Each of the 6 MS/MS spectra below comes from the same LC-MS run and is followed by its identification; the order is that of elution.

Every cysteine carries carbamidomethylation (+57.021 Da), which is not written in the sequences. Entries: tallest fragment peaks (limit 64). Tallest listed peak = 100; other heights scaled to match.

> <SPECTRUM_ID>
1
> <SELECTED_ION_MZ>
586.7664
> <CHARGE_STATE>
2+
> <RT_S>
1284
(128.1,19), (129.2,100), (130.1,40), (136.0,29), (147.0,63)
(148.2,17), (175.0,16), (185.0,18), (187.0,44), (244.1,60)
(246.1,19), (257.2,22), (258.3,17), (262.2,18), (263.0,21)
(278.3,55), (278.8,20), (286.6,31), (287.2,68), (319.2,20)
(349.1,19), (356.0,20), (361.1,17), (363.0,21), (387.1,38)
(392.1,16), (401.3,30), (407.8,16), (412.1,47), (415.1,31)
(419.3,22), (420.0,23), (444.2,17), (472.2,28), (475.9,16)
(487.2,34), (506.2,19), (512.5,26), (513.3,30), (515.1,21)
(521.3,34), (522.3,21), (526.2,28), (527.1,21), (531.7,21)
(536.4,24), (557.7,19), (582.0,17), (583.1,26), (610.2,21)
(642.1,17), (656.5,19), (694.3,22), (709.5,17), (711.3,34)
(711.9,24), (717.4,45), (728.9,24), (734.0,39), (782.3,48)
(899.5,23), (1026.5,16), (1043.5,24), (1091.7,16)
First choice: M[Oxidation]DKAGQYTDK, 0.99
Cleavages seen: 7 of 9
Protein: Complement C3 (C3, P01027)
Matched peaks:
y(1)-H2O+	129.2
imm Y	136.0
y(1)+	147.0
y(2)+	262.2
b(2)+	263.0
y(3)+ or a(3)+	363.0
b(4)-H2O+	444.2
y(9)++	513.3
y(4)+	526.2
y(6)-NH3+	694.3
y(6)+	711.3
y(7)+	782.3
b(9)+	1026.5

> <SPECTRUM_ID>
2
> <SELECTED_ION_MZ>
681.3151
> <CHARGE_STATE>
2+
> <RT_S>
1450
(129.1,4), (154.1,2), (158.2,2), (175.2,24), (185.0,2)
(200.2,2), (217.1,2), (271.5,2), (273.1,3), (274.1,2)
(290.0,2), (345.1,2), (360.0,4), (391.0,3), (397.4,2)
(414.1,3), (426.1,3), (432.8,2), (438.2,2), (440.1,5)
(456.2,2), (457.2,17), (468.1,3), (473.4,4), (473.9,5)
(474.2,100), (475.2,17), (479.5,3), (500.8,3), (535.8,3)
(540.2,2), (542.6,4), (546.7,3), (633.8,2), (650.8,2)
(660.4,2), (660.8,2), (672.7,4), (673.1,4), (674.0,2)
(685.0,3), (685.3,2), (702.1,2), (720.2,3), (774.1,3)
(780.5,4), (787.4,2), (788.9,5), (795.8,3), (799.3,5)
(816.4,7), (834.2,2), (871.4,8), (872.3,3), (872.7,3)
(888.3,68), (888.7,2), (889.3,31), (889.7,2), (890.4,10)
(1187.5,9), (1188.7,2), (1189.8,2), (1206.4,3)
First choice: RGTQVCADPSDR, 0.90
Cleavages seen: 4 of 11
Protein: C-C motif chemokine 6 (Ccl6, P27784)
Matched peaks:
a(1)+	129.1
y(1)-NH3+	158.2
y(1)+	175.2
y(2)-NH3+	273.1
y(2)+	290.0
b(4)-NH3+	426.1
y(4)-H2O+	456.2
y(4)-NH3+	457.2
y(4)+	474.2
y(4)+ M+1	475.2
y(6)+	660.4
b(6)-NH3+	685.3
b(8)-NH3+	871.4
b(8)-NH3+ M+1	872.3
b(8)+	888.3
b(11)+	1187.5

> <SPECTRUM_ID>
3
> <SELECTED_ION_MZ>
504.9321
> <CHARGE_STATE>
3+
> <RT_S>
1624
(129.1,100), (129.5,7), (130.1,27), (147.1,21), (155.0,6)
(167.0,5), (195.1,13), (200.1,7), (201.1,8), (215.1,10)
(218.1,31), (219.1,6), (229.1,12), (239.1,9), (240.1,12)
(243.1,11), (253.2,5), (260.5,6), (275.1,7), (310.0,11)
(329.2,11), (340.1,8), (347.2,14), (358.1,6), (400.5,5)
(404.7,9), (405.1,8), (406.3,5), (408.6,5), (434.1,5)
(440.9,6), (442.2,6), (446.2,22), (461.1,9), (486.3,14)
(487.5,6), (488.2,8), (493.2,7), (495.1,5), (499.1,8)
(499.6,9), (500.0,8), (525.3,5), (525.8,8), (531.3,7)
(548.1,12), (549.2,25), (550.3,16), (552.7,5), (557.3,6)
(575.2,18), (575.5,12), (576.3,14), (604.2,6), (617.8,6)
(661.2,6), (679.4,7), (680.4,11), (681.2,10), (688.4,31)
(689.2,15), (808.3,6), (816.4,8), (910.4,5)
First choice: QKGHDMKIEVEAK, 0.99
Cleavages seen: 6 of 12
Protein: Pregnancy zone protein (Pzp, Q61838)
Matched peaks:
y(1)-H2O+ or b(2)++	129.1
y(1)+	147.1
y(2)-H2O+	200.1
y(2)-NH3+	201.1
y(2)+	218.1
a(2)+	229.1
b(2)-H2O+	239.1
b(2)-NH3+	240.1
y(3)-H2O+	329.2
y(3)+	347.2
b(7)-NH3++ or b(7)-H2O++	404.7
b(4)-NH3+	434.1
y(4)+	446.2
b(9)-H2O++	525.3
b(5)-NH3+	549.2
y(5)-H2O+	557.3
y(6)+	688.4
y(6)+ M+1	689.2
y(7)+	816.4

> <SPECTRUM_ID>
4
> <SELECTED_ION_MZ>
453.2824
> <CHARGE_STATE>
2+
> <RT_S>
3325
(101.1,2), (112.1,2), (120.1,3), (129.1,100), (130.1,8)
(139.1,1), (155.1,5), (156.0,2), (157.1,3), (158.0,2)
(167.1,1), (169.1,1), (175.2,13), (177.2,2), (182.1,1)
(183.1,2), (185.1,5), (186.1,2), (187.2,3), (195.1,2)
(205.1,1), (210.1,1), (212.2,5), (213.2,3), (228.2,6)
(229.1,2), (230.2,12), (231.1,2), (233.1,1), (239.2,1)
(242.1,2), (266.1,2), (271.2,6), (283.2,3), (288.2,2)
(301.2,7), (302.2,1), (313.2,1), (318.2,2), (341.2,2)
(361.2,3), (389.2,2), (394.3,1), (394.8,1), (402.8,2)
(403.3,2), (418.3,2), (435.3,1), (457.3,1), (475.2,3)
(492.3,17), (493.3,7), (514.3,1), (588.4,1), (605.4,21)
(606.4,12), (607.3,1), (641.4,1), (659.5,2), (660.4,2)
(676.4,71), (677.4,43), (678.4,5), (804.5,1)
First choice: TKALGFLR, 0.99
Cleavages seen: 4 of 7
Matched peaks:
imm F	120.1
y(1)-H2O+	157.1
y(1)+	175.2
b(2)-H2O+	212.2
b(2)+	230.2
y(2)-NH3+	271.2
b(3)-H2O+	283.2
b(3)+	301.2
y(4)-NH3+	475.2
y(4)+	492.3
y(4)+ M+1	493.3
y(5)+	605.4
y(6)-NH3+	659.5
y(6)+	676.4

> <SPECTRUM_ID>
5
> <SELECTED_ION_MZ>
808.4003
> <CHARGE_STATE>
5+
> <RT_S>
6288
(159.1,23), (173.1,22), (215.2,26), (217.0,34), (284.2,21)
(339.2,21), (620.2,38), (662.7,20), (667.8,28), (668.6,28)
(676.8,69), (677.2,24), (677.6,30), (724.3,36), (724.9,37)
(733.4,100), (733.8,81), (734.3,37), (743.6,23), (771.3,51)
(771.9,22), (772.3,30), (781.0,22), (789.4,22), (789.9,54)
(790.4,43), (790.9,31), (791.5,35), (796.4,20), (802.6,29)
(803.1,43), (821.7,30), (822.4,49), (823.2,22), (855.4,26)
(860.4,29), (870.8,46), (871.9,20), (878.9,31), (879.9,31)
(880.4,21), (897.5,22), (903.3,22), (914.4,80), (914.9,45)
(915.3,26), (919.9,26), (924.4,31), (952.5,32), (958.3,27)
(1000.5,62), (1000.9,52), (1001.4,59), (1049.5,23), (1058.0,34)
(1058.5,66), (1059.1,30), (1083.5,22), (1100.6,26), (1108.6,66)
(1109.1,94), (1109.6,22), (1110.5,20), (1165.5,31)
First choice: EDHTVPERSTSIIIMLTDGDANTGESRPEKIQENVR, 0.90
Cleavages seen: 10 of 35
Protein: Inter-alpha-trypsin inhibitor heavy chain H3 (Itih3, Q61704)
Matched peaks:
a(2)+	217.0
b(11)++	620.2
b(12)++	676.8
b(13)++	733.4
b(14)++	789.9
b(15)++	855.4
y(16)++	914.4
b(26)+++	924.4
y(18)++	1000.5
y(19)++	1058.5
y(20)++	1108.6
y(21)++	1165.5

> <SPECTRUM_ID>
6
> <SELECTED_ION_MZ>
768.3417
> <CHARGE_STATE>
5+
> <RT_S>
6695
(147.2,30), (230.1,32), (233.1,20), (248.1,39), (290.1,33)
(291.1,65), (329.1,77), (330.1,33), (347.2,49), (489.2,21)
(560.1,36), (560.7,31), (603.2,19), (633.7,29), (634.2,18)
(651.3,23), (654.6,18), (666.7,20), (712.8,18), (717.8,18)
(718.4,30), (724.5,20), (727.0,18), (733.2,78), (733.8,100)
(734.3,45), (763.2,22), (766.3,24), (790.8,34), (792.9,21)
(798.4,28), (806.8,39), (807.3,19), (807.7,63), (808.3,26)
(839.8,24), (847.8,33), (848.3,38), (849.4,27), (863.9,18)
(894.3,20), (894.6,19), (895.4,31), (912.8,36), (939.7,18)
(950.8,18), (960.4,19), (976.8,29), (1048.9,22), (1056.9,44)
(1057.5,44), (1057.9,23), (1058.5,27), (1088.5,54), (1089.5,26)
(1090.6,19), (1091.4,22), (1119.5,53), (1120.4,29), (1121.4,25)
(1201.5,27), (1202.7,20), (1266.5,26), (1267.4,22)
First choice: CSVPPYHHGDSVEFICEENFTMIGHGSVSCISGK, 0.99
Cleavages seen: 12 of 33
Protein: Complement factor H (Cfh, P06909)
Matched peaks:
y(1)+	147.2
b(2)-H2O+	230.1
b(2)+	248.1
y(3)+	291.1
b(3)-H2O+	329.1
b(3)+	347.2
y(6)+	651.3
b(13)++	733.8
b(14)++	806.8
b(15)++	863.9
y(9)+	894.6
y(17)++	912.8
b(8)-H2O+	960.4
y(19)++	1056.9
y(11)+	1088.5
y(11)+ M+1	1089.5
y(12)+	1201.5
y(12)+ M+1	1202.7

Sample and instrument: The sample originates from Mus musculus. The protein sample was treated with trypsin for digestion. MS2 resolution: low (0.5 m/z tolerance).